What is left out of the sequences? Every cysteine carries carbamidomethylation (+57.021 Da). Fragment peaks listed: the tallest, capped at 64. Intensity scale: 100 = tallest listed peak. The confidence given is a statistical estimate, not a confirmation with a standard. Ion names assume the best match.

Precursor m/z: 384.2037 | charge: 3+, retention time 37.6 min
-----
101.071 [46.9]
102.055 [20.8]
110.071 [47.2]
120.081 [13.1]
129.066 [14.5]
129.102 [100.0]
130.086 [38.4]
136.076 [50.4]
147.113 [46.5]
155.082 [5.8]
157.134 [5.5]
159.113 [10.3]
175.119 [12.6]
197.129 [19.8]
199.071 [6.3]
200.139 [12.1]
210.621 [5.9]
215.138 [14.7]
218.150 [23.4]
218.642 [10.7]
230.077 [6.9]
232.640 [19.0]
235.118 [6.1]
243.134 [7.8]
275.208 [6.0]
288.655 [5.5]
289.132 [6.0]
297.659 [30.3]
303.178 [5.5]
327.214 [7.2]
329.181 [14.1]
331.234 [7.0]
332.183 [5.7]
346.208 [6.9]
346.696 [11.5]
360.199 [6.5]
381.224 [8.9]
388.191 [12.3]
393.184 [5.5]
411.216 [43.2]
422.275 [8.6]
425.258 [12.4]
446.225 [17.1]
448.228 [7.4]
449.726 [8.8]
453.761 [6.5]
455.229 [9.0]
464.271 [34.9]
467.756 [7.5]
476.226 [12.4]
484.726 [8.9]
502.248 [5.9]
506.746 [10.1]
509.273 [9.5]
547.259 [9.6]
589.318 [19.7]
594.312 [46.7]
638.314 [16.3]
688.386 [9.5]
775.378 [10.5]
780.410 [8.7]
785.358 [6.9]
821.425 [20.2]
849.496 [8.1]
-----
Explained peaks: {"y1 +R": 175.119, "y2 +Q": 303.178, "y3 +G": 360.199, "y5 +PH": 594.312, "y5²⁺": 297.659, "y7 +SV": 780.410, "y8²⁺ +E": 455.229, "b2 +GA": 129.066, "y8-H2O²⁺": 446.225, "a2": 101.071, "E immonium": 102.055, "H immonium": 110.071}
Rank 1: GAIESVPHGQR
Conf.: secure
Lower-ranked matches: none in contention
Modifications: none
Chemical formula: C48H79N17O16
Precursor mass error: +0.2 ppm
Share of listed intensity explained: 26%
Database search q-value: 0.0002
Neutral mass: 1149.589 Da
Probable second peptide in the scan: M(+15.99)NIHEYQAK [z=3] - y1 147.113, y2 218.150, y3 346.208, y4 509.273, y5 638.314, y6 775.378

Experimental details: Digestion enzyme: trypsin. Spectra were acquired by HCD fragmentation; the instrument was Orbitrap Exploris 480.